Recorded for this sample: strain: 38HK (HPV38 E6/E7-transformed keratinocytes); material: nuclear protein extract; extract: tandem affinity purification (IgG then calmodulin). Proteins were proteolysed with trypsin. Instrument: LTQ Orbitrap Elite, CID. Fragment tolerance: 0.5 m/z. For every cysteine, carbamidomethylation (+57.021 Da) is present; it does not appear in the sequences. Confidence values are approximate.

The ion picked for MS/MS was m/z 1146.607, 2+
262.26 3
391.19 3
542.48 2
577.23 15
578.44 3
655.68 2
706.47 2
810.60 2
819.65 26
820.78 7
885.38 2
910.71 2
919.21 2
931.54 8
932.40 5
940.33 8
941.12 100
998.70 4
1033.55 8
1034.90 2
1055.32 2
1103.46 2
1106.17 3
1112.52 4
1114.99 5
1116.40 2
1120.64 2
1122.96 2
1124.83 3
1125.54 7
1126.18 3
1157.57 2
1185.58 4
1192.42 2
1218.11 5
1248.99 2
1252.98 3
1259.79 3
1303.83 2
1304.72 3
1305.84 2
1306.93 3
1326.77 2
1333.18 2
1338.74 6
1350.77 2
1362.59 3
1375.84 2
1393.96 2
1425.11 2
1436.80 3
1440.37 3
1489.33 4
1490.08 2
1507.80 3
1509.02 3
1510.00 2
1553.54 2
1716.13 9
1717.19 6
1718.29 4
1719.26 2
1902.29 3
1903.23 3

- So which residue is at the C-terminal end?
  R, that is, arginine.

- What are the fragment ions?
  262.26 = y2, 391.19 = y3, 577.23 = y5, 706.47 = y6, 1033.55 = y9, 1259.79 = b11, 1716.13 = b15, 1902.29 = b17, 1436.80 = y12-NH3, 1507.80 = y13-NH3, 819.65 = y14++ or y7, 1717.19 = b15 isotope, 1903.23 = b17 isotope

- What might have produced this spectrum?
  1. LALDLEIATYRTLLEGEESR (secure, 99%)